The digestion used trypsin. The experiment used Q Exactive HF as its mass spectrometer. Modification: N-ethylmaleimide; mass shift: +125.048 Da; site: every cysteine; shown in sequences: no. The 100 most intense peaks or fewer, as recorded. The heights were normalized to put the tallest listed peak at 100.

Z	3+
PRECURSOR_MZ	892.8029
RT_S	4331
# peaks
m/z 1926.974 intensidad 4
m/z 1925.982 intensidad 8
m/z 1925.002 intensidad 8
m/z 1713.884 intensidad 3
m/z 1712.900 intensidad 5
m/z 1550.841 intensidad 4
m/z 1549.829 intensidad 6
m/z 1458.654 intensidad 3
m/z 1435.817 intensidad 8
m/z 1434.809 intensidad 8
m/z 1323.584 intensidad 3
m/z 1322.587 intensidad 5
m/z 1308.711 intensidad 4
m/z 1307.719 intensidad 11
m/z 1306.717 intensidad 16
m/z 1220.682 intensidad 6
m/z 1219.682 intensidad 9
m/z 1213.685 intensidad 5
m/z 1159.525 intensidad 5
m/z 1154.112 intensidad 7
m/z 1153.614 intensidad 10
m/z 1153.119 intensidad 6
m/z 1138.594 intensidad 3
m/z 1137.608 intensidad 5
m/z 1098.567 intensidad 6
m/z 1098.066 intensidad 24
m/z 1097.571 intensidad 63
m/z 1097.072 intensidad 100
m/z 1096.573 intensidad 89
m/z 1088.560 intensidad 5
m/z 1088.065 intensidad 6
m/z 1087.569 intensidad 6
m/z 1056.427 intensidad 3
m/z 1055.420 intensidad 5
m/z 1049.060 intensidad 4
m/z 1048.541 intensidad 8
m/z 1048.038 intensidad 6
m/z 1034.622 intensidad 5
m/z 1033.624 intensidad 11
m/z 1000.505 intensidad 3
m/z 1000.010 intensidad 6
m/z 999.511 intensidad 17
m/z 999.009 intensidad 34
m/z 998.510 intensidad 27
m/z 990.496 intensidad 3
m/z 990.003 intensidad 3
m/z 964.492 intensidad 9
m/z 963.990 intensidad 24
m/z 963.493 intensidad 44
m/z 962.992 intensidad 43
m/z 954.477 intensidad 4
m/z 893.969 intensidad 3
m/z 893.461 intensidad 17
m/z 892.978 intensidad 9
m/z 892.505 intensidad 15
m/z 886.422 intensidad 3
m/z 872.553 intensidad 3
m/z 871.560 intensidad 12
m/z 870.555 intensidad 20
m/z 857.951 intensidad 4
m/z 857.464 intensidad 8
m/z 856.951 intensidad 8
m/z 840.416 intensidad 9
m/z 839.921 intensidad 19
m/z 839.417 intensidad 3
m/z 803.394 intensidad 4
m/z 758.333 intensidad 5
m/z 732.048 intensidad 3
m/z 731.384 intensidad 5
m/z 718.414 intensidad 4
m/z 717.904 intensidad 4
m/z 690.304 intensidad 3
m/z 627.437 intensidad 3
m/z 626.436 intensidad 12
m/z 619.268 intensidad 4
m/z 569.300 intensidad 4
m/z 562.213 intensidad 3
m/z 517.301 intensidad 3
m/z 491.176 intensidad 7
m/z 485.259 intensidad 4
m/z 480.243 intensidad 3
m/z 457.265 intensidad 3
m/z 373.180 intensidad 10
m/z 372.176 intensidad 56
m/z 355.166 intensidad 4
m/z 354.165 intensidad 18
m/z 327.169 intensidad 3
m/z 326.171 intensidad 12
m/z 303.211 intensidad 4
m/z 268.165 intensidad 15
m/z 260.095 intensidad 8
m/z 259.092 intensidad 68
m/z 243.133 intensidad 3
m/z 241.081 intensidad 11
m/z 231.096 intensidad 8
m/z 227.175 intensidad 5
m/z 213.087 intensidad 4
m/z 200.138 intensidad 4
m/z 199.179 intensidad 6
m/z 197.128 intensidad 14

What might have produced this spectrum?
EEIIPVAPDYDKSGEYPFPLIKR, probability 99%

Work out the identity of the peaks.
197.128 → int. PV
199.179 → int. II-28
200.138 → y3-17(2+)
213.087 → int. PD
227.175 → int. II
231.096 → a2
241.081 → b2-18
243.133 → int. EI
259.092 → b2
260.095 → b2 13C
268.165 → int. PVA
303.211 → y2
354.165 → b3-18
355.166 → b3-18 13C
372.176 → b3
373.180 → b3 13C
457.265 → a4
480.243 → int. PVAPD
485.259 → b4
491.176 → int. PDYD
619.268 → int. PDYDK
626.436 → y5
627.437 → y5 13C
717.904 → y12(2+)
856.951 → y14(2+)
870.555 → y7
871.560 → y7 13C
954.477 → y16-17(2+)
962.992 → y16(2+)
963.493 → y16(2+) 13C
963.990 → y16(2+) 13C2
964.492 → y16(2+) 13C3
990.003 → y17-17(2+)
998.510 → y17(2+)
999.009 → y17(2+) 13C
999.511 → y17(2+) 13C2
1000.010 → y17(2+) 13C3
1033.624 → y8
1034.622 → y8 13C
1048.038 → y18(2+)
1048.541 → y18(2+) 13C
1087.569 → y19-18(2+)
1088.065 → y19-18(2+) 13C
1088.560 → y19-18(2+) 13C2
1096.573 → y19(2+)
1097.072 → y19(2+) 13C
1097.571 → y19(2+) 13C2
1098.066 → y19(2+) 13C3
1153.119 → y20(2+)
1153.614 → y20(2+) 13C
1154.112 → y20(2+) 13C2
1219.682 → y10
1220.682 → y10 13C
1306.717 → y11
1307.719 → y11 13C
1434.809 → y12
1435.817 → y12 13C
1549.829 → y13
1550.841 → y13 13C
1712.900 → y14